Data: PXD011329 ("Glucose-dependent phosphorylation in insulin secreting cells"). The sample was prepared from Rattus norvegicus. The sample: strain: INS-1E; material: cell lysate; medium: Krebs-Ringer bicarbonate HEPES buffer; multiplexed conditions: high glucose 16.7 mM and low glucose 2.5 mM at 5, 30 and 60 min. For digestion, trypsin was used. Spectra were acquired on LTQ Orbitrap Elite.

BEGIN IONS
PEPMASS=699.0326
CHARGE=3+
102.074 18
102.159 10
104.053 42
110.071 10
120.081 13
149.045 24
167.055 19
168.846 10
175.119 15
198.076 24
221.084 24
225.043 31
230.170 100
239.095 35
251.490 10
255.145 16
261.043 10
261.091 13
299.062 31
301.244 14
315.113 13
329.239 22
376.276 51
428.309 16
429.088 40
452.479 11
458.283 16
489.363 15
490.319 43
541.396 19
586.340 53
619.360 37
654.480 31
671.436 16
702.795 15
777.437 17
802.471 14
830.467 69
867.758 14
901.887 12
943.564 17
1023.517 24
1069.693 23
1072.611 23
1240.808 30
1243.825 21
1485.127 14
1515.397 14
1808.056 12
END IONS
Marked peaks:
m/z 230.170: tag ion
m/z 830.467: b5
m/z 586.340: b3
m/z 376.276: y1
m/z 490.319: y2
m/z 104.053: immonium M
m/z 619.360: y3
m/z 1023.517: y7
m/z 1072.611: b7
m/z 943.564: b6
m/z 777.437: y5
m/z 458.283: b2
m/z 802.471: a5
Possible identities:
1) [TMT6plex]-IDQLMIEMDGTENK[TMT6plex]	almost certain
PTMs: a TMT 6/10/11-plex tag on the N-terminus and a TMT 6/10/11-plex tag on K14; Calculated monoisotopic mass: 2094.0743 Da; Mass error: +0.8 ppm; Share of listed intensity explained: 43%; Bond coverage: 9 of 13; Neutral mass: 2094.076 Da; Order not shown by the fragments: I1-D2, L4-M5, M8-D9, G10-T11